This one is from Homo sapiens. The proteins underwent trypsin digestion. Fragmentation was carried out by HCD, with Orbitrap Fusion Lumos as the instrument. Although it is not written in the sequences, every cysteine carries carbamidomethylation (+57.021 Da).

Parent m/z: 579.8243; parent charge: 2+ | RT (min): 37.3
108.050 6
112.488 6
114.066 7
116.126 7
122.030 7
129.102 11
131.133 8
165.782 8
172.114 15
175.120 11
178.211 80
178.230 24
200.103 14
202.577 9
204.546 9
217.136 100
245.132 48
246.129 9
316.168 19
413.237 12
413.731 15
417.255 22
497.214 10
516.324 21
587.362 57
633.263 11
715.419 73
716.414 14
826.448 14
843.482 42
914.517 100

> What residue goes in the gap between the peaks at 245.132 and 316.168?
A difference of 71.036 is observed; it matches alanine (A), residue mass 71.037.

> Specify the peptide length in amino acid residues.
Number of residues: 9.

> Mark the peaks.
y1 175.120; int. AQ 200.103; a2 217.136; b2 245.132; b3 316.168; y6-NH3++ 413.731; y2 417.255; y3 516.324; y4 587.362; y5 715.419; y6-NH3 826.448; y6 843.482; y7 914.517

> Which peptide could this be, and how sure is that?
#1 MLAQQAVK[+114.0429]R 99%

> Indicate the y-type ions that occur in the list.
y1, y2, y3, y4, y5, y6 and y7.

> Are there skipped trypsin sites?
None present.

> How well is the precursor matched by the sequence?
We calculate m/z 579.8242, so the error is +0.1 ppm.